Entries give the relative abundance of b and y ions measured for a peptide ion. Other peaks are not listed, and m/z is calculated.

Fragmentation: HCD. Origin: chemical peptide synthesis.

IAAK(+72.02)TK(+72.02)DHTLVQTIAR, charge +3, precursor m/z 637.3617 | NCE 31
175.119 54.4 (y1)
185.128 85.3 (b2)
246.156 65.8 (y2)
256.166 1.2 (b3)
294.677 6.5 (y5++)
359.240 12.2 (y3)
379.226 2.0 (b6++)
460.288 17.1 (y4)
555.793 21.2 (b9++)
557.329 42.1 (b5)
588.346 31.5 (y5)
677.378 8.1 (y11++)
687.415 34.4 (y6)
727.902 95.7 (y12++)
757.445 11.1 (b6)
800.499 11.3 (y7)
827.960 49.3 (y13++)
863.478 100.0 (y14++)
872.472 11.1 (b7)
898.997 63.0 (y15++)
901.547 17.0 (y8)
1038.605 12.3 (y9)
1110.579 5.0 (b9)
1153.632 9.7 (y10)
1353.749 1.2 (y11)
1454.796 1.1 (y12)

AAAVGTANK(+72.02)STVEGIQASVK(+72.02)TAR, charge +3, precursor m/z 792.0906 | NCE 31
143.081 26.7 (b2)
175.119 16.0 (y1)
214.119 43.9 (b3)
246.156 12.1 (y2)
313.187 17.0 (b4)
323.698 1.0 (y5++)
347.204 25.8 (y3)
367.214 1.0 (y6++)
370.208 7.7 (b5)
428.730 4.3 (b9++)
471.256 7.3 (b6)
523.304 1.5 (y9++)
542.293 2.9 (b7)
547.320 37.4 (y4)
551.814 1.1 (y10++)
572.304 1.8 (b12++)
646.388 20.6 (y5)
656.336 12.4 (b8)
665.336 3.9 (b14++)
665.870 1.1 (y12++)
716.394 1.8 (y13++)
721.878 0.5 (b15++)
733.420 62.3 (y6)
804.457 99.1 (y7)
821.426 3.5 (b17++)
856.452 10.2 (b9)
864.942 0.5 (b18++)
932.516 100.0 (y8)
943.484 7.6 (b10)
1044.532 5.8 (b11)
1045.600 10.4 (y9)
1100.576 0.8 (b22++)
1102.621 27.1 (y10)
1116.595 2.1 (y21++)
1143.600 2.5 (b12)
1231.664 27.6 (y11)
1272.643 1.2 (b13)
1329.664 7.6 (b14)
1330.733 5.0 (y12)
1431.780 4.7 (y13)
1442.749 0.8 (b15)
1518.812 3.5 (y14)
1641.844 0.7 (b17)

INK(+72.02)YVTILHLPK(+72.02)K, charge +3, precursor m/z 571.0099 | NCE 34
147.113 13.5 (y1)
228.134 16.4 (b2)
347.229 10.2 (y2)
347.716 11.0 (y5++)
396.219 1.4 (b6++)
404.258 5.7 (y6++)
428.250 18.9 (b3)
444.282 100.0 (y3)
460.800 3.3 (y7++)
511.324 15.6 (y8++)
557.366 30.4 (y4)
560.858 11.7 (y9++)
577.832 1.5 (b9++)
591.314 2.8 (b4)
642.390 15.9 (y10++)
690.382 1.6 (b5)
694.425 32.7 (y5)
742.448 11.0 (y11++)
791.430 3.5 (b6)
799.469 6.9 (y12++)
807.509 21.7 (y6)
904.514 1.5 (b7)
920.593 11.1 (y7)
1021.640 35.8 (y8)
1120.709 20.4 (y9)
1154.657 4.3 (b9)
1283.772 15.1 (y10)

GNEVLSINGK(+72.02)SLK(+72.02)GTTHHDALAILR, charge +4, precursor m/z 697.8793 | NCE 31
172.072 89.5 (b2)
175.119 28.2 (y1)
201.147 0.3 (y3++)
288.203 11.6 (y2)
301.114 83.6 (b3)
349.202 0.5 (y9+++)
386.240 0.2 (y7++)
400.183 17.4 (b4)
401.287 5.6 (y3)
454.769 6.0 (y8++)
472.324 8.4 (y4)
502.279 11.2 (y13+++)
513.267 8.1 (b5)
523.299 5.0 (y9++)
539.974 3.2 (y14+++)
568.985 4.1 (y15+++)
585.408 4.2 (y5)
600.299 3.7 (b6)
624.346 8.7 (y11++)
635.690 5.0 (y16+++)
652.857 43.6 (y12++)
654.697 4.5 (y17+++)
656.445 15.5 (y6)
673.348 0.2 (b18+++)
692.711 16.7 (y18+++)
713.383 1.3 (b7)
730.406 10.8 (y19+++)
752.915 41.6 (y13++)
759.417 11.5 (y20+++)
771.412 0.2 (b14++)
771.472 8.4 (y7)
797.111 14.8 (y21+++)
809.457 26.7 (y14++)
830.134 1.6 (y22+++)
852.973 100.0 (y15++)
872.460 0.6 (b16++)
884.447 1.0 (b9)
908.531 13.2 (y8)
953.031 13.2 (y16++)
981.542 48.1 (y17++)
1038.563 55.2 (y18++)
1045.590 4.0 (y9)
1095.105 7.9 (y19++)
1138.621 20.1 (y20++)
1146.638 4.2 (y10)
1194.611 1.0 (b22++)
1195.164 1.6 (y21++)
1247.686 0.7 (y11)
1304.707 6.1 (y12)
1307.695 0.4 (b24++)
1504.823 1.7 (y13)
1617.907 0.4 (y14)

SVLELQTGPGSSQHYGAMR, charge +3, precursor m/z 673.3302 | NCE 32
175.119 34.7 (y1)
187.108 98.3 (b2)
300.192 43.8 (b3)
306.159 9.2 (y2)
367.674 9.5 (y6++)
377.197 5.1 (y3)
429.234 33.9 (b4)
434.218 27.4 (y4)
518.735 13.8 (y9++)
542.318 2.4 (b5)
547.246 4.3 (y10++)
595.772 56.0 (y11++)
597.281 56.9 (y5)
624.283 100.0 (y12++)
670.377 4.9 (b6)
674.807 70.9 (y13++)
734.340 28.2 (y6)
738.836 14.0 (y14++)
771.425 1.5 (b7)
795.378 54.8 (y15++)
828.446 1.2 (b8)
859.899 11.6 (y16++)
862.399 18.6 (y7)
916.441 22.0 (y17++)
949.431 35.1 (y8)
1036.463 4.7 (y9)
1093.484 25.8 (y10)
1190.537 12.4 (y11)
1247.559 21.7 (y12)
1348.606 11.6 (y13)
1476.665 1.1 (y14)
1718.792 1.5 (y16)

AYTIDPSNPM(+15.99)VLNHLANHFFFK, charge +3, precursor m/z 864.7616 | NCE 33
147.113 21.7 (y1)
235.108 100.0 (b2)
294.181 18.2 (y2)
336.155 74.3 (b3)
441.250 38.6 (y3)
564.266 3.9 (b5)
588.318 25.3 (y4)
725.377 11.7 (y5)
743.901 4.9 (y12++)
839.420 14.1 (y6)
865.945 39.5 (y14++)
910.457 33.3 (y7)
922.967 13.7 (y15++)
966.483 16.0 (y16++)
1015.009 48.6 (y17++)
1023.541 23.7 (y8)
1072.523 7.4 (y18++)
1160.600 32.3 (y9)
1274.643 25.1 (y10)
1387.727 34.3 (y11)
1486.795 7.4 (y12)
1730.884 12.2 (y14)

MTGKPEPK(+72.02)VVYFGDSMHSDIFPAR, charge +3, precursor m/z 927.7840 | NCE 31
172.108 9.3 (y3++)
175.119 100.0 (y1)
233.095 18.8 (b2)
246.156 2.0 (y2)
290.117 9.7 (b3)
343.209 38.4 (y3)
418.212 8.7 (b4)
471.242 16.4 (b8++)
471.743 29.8 (y8++)
490.277 27.0 (y4)
520.776 3.8 (b9++)
537.263 8.3 (y9++)
570.310 0.9 (b10++)
580.779 17.1 (y10++)
603.361 27.9 (y5)
638.293 3.2 (y11++)
644.307 21.7 (b6)
666.804 7.3 (y12++)
718.388 10.5 (y6)
805.420 51.6 (y7)
821.870 3.8 (y14++)
871.404 24.1 (y15++)
920.938 6.7 (y16++)
942.479 33.9 (y8)
988.966 13.7 (b17++)
1020.996 16.2 (y17++)
1032.482 4.8 (b18++)
1040.544 12.0 (b9)
1069.522 36.0 (y18++)
1073.520 13.0 (y9)
1089.995 15.3 (b19++)
1139.613 8.7 (b10)
1146.537 2.3 (b20++)
1160.552 9.4 (y10)
1182.570 28.5 (y20++)
1268.598 5.5 (b22++)
1275.128 4.9 (y22++)
1332.600 29.5 (y12)
1479.669 26.8 (y13)
1506.766 2.3 (b13)
1642.732 22.6 (y14)
1741.800 8.2 (y15)
1840.869 1.0 (y16)

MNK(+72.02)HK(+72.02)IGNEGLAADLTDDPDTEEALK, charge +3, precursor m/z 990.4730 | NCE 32
147.113 75.9 (y1)
260.197 6.3 (y2)
292.136 3.3 (b4++)
295.163 2.8 (y5++)
331.234 6.3 (y3)
446.207 19.0 (b3)
451.727 14.3 (y8++)
460.277 30.6 (y4)
534.269 24.0 (b8++)
589.319 11.6 (y5)
598.790 31.8 (b9++)
627.301 76.9 (b10++)
690.367 18.8 (y6)
754.880 11.8 (b13++)
783.382 48.9 (b5)
812.393 17.2 (b14++)
896.466 26.8 (b6)
902.447 100.0 (y8)
1017.474 30.8 (y9)
1037.477 6.9 (y20++)
1067.530 18.6 (b8)
1132.500 43.7 (y10)
1196.573 10.1 (b9)
1233.548 32.8 (y11)
1253.594 24.7 (b10)
1346.632 10.4 (y12)
1355.611 2.3 (b24++)
1437.715 31.5 (b12)
1461.659 38.6 (y13)
1532.696 15.7 (y14)
1603.733 6.7 (y15)

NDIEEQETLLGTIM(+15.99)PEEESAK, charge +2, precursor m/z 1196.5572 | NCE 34
147.113 21.1 (y1)
230.077 75.2 (b2)
343.161 35.4 (b3)
472.204 16.6 (b4)
563.267 12.3 (y5)
789.362 100.0 (y7)
936.398 19.2 (y8)
1207.551 17.0 (y11)
1320.635 16.8 (y12)

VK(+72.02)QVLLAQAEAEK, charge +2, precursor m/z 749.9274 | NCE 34
147.113 11.6 (y1)
276.155 5.7 (y2)
300.192 100.0 (b2)
347.193 19.3 (y3)
428.250 76.8 (b3)
476.235 16.0 (y4)
527.319 16.7 (b4)
547.272 26.0 (y5)
640.403 5.6 (b5)
675.331 22.7 (y6)
700.393 2.3 (y12++)
746.368 65.4 (y7)
753.487 2.8 (b6)
824.524 1.7 (b7)
859.452 61.1 (y8)
972.536 84.3 (y9)
1071.604 56.7 (y10)
1199.663 67.2 (y11)

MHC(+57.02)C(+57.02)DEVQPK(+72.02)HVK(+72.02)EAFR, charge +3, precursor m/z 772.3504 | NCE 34
175.119 51.2 (y1)
269.107 99.9 (b2)
322.187 10.9 (y2)
393.224 21.3 (y3)
479.759 16.9 (y7++)
522.267 16.0 (y4)
628.343 28.5 (y9++)
722.383 43.2 (y5)
821.452 27.8 (y6)
958.510 42.9 (y7)
1255.679 100.0 (y9)
1383.738 18.6 (y10)

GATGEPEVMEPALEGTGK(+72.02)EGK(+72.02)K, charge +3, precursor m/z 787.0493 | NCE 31
129.066 3.5 (b2)
147.113 100.0 (y1)
230.114 38.5 (b3)
287.135 20.6 (b4)
367.208 4.5 (y5++)
395.719 10.0 (y6++)
404.250 55.3 (y3)
416.178 64.6 (b5)
474.753 15.6 (y8++)
513.230 7.4 (b6)
533.293 17.7 (y4)
595.817 6.0 (y10++)
679.862 13.0 (y12++)
733.409 12.4 (y5)
741.341 12.3 (b8)
790.430 58.3 (y6)
872.382 8.6 (b9)
891.478 12.7 (y7)
948.500 98.3 (y8)
1001.424 33.9 (b10)
1077.542 62.0 (y9)
1169.514 4.1 (b12)
1358.716 23.9 (y12)